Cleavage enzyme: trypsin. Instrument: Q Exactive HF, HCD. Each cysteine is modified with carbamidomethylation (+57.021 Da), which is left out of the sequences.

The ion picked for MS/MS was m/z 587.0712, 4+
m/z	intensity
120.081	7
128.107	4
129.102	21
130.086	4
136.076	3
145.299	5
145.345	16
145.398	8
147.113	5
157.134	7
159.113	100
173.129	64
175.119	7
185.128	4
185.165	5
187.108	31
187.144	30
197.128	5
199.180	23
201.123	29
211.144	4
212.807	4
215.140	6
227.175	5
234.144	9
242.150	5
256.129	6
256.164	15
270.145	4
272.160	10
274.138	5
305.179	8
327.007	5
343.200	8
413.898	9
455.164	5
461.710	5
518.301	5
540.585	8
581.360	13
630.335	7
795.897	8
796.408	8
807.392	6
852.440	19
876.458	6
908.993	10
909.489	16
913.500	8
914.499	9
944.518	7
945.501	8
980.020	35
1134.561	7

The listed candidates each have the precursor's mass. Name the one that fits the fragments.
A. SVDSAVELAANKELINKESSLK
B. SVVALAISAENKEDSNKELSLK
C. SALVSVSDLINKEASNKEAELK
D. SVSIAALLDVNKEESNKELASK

D, i.e. SVSIAALLDVNKEESNKELASK.

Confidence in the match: 99%
Explained peaks: {"y1-H2O": 129.102, "y1-NH3": 130.086, "y1": 147.113, "internal-IA-CO": 157.134, "a2": 159.113, "internal-IA": 185.128, "b2": 187.108, "internal-LL-CO": 199.180, "y4-NH3(2+)": 201.123, "internal-LL": 227.175, "y2": 234.144, "b3-H2O": 256.129, "internal-IAA": 256.164, "internal-SIA": 272.160, "b3": 274.138, "y3": 305.179, "y14(2+)": 795.897, "y15(2+)": 852.440, "y16(2+)": 908.993, "y16(2+) 13C": 909.489, "y17(2+)": 944.518, "y18(2+)": 980.020, "y10": 1134.561}